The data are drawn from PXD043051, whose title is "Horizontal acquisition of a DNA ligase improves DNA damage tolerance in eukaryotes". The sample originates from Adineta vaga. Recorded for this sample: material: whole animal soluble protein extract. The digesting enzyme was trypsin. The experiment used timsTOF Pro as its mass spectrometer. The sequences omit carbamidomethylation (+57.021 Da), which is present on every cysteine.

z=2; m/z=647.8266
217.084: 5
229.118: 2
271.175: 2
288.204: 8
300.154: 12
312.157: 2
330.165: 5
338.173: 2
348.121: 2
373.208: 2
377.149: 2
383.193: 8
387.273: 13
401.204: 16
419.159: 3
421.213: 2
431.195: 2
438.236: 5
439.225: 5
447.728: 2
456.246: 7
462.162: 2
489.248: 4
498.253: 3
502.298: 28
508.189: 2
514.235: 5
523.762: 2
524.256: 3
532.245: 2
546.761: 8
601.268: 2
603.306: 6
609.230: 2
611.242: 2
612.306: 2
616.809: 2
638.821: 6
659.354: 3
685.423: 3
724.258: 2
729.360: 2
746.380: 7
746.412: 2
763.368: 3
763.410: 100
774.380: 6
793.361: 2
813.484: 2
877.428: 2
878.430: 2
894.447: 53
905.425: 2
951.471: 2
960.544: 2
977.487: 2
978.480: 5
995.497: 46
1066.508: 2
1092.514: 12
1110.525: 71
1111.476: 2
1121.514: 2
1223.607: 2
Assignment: ALDTMNFDVLR 0.99
Modifications: none
Chemical formula: C56H91N15O18S
Intensity explained: 86%
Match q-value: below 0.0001
Neutral mass: 1293.639 Da
Interpreted peaks:
217.084: 5 internal DT
229.118: 2 internal LD
271.175: 2 y2-NH3
288.204: 8 y2
300.154: 12 b3
312.157: 2 internal LDT-H2O
330.165: 5 internal LDT
338.173: 2 none
348.121: 2 internal DTM
373.208: 2 y6-H2O(2+)
377.149: 2 internal NFD
383.193: 8 b4-H2O
387.273: 13 y3
401.204: 16 b4
419.159: 3 none
421.213: 2 none
431.195: 2 none
438.236: 5 none
439.225: 5 none
447.728: 2 y7(2+)
456.246: 7 none
462.162: 2 internal DTMN
489.248: 4 y8-H2O(2+)
498.253: 3 y8(2+)
502.298: 28 y4
508.189: 2 internal MNFD
514.235: 5 b5-H2O
523.762: 2 none
524.256: 3 none
532.245: 2 b5
546.761: 8 y9-H2O(2+)
601.268: 2 none
603.306: 6 y10-H2O(2+)
609.230: 2 none
611.242: 2 none
612.306: 2 y10(2+)
616.809: 2 none
638.821: 6 parent-H2O(2+)
659.354: 3 none
685.423: 3 none
724.258: 2 none
729.360: 2 none
746.380: 7 y6-NH3
746.412: 2 none
763.368: 3 none
763.410: 100 y6
774.380: 6 none
793.361: 2 b7
813.484: 2 none
877.428: 2 y7-NH3
878.430: 2 y7-NH3+i
894.447: 53 y7
905.425: 2 none
951.471: 2 none
960.544: 2 none
977.487: 2 y8-H2O
978.480: 5 y8-NH3
995.497: 46 y8
1066.508: 2 none
1092.514: 12 y9-H2O
1110.525: 71 y9
1111.476: 2 none
1121.514: 2 none
1223.607: 2 y10